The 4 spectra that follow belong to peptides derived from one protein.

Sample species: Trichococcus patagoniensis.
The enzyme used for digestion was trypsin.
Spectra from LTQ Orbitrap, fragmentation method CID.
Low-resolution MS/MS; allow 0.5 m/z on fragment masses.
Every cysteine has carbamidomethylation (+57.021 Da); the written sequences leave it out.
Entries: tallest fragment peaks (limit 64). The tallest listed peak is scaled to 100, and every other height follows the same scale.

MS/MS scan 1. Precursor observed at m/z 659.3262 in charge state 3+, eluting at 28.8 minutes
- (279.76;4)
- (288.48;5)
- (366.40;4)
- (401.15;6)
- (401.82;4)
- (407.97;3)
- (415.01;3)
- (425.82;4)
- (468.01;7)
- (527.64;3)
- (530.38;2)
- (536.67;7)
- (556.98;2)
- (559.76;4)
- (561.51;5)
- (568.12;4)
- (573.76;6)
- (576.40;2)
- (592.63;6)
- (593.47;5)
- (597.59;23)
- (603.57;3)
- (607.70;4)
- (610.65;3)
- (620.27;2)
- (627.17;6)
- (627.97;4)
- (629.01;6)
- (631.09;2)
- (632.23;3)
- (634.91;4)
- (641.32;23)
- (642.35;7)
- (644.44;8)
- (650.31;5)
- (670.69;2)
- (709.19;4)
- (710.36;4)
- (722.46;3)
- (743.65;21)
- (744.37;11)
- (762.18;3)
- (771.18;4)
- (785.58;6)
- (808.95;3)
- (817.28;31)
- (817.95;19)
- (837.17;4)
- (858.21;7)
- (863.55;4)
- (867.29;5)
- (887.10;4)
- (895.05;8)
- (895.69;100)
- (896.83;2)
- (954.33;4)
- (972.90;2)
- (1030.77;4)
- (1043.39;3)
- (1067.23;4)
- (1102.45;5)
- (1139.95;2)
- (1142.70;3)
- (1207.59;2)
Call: SVGVM[Oxidation]GDGRTYDYTIGIR
P(correct): 99%
Peak annotations: 895.69 [y16++] | 817.28 [y14++] | 597.59 [y16+++] | 743.65 [y13++] | 722.46 [y6]

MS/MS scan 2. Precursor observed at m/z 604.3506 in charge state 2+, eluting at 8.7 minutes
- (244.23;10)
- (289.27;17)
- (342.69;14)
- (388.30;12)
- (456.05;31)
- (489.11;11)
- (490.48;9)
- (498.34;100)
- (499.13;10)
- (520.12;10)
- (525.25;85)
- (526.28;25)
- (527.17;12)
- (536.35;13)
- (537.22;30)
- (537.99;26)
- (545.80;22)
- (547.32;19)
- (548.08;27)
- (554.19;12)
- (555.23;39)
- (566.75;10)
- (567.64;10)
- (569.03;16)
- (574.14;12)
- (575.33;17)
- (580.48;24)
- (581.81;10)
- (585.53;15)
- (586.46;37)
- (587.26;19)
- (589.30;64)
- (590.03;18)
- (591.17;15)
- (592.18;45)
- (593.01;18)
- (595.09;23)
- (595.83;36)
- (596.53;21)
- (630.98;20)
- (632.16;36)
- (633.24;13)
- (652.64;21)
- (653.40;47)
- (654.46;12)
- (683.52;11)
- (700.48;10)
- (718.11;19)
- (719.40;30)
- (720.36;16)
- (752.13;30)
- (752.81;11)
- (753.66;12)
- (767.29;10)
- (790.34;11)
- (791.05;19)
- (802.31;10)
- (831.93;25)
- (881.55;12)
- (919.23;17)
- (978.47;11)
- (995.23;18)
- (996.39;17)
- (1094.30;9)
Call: IVNEVKHVNR
P(correct): 99%
Peak annotations: 498.34 [y8++] | 525.25 [y4] | 653.40 [y5] | 555.23 [b5] | 456.05 [b4] | 537.22 [b5-H2O] | 752.13 [y6] | 526.28 [y4 iso1] | 289.27 [y2] | 654.46 [y5 iso1] | 388.30 [y3] | 881.55 [y7] | 978.47 [y8-NH3] | 683.52 [b6] | 802.31 [b7-H2O]

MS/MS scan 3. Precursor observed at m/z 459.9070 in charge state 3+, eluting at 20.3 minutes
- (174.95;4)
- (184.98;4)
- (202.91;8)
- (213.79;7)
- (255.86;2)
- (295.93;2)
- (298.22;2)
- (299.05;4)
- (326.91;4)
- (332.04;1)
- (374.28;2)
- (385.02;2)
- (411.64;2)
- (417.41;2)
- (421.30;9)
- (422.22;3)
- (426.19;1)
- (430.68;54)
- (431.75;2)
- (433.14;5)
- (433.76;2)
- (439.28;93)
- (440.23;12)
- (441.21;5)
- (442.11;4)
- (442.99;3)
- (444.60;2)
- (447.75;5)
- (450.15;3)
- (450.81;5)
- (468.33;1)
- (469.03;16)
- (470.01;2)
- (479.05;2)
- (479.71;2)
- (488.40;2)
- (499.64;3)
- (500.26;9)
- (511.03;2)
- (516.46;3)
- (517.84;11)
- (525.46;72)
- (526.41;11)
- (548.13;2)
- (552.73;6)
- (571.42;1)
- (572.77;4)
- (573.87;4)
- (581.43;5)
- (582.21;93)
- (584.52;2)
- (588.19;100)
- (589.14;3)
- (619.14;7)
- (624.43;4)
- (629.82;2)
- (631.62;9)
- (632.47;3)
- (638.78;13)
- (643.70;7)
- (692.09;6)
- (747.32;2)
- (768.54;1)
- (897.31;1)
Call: TTAEDIKAMGNVK
P(correct): 99%
Peak annotations: 588.19 [y11++] | 430.68 [y8++] | 638.78 [y12++] | 517.84 [b5] | 202.91 [b2] | 619.14 [y6] | 552.73 [y10++] | 174.95 [a2] | 184.98 [b2-H2O] | 488.40 [y9++]

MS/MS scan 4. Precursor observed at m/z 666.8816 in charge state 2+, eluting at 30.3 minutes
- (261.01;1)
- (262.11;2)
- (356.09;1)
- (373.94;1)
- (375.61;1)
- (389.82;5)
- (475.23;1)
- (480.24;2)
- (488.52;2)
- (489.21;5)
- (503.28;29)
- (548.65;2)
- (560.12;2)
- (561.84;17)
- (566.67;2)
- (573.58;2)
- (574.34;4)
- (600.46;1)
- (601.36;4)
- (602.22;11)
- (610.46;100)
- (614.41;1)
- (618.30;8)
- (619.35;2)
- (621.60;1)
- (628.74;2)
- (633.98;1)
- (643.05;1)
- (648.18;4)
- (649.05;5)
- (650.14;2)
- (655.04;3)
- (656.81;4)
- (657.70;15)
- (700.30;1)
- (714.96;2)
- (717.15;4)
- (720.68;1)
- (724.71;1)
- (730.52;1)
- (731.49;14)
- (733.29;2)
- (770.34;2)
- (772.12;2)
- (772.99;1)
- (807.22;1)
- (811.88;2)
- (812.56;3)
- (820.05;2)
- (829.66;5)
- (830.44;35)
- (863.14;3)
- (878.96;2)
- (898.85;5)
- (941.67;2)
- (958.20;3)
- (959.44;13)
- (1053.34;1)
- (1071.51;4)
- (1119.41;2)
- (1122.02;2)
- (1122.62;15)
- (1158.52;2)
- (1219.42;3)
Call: IPYEVLDKISR
P(correct): 99%
Peak annotations: 610.46 [y10++] | 830.44 [y7] | 503.28 [y4 or b4] | 561.84 [y9++] | 657.70 [precursor-H2O++] | 1122.62 [y9] | 731.49 [y6] | 959.44 [y8] | 602.22 [b5] | 618.30 [y5] | 1071.51 [b9] | 574.34 [a5] | 1219.42 [y10] | 1158.52 [b10] | 262.11 [y2] | 619.35 [y5 iso1]

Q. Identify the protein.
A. GMP synthase [glutamine-hydrolyzing] (guaA, A0A2T5IMV0).

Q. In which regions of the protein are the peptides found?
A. TTAEDIKAMGNVK (42-54), SVGVMGDGRTYDYTIGIR (448-465), IPYEVLDKISR (480-490), IVNEVKHVNR (492-501).

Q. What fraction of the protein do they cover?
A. 52/517 residues (10%).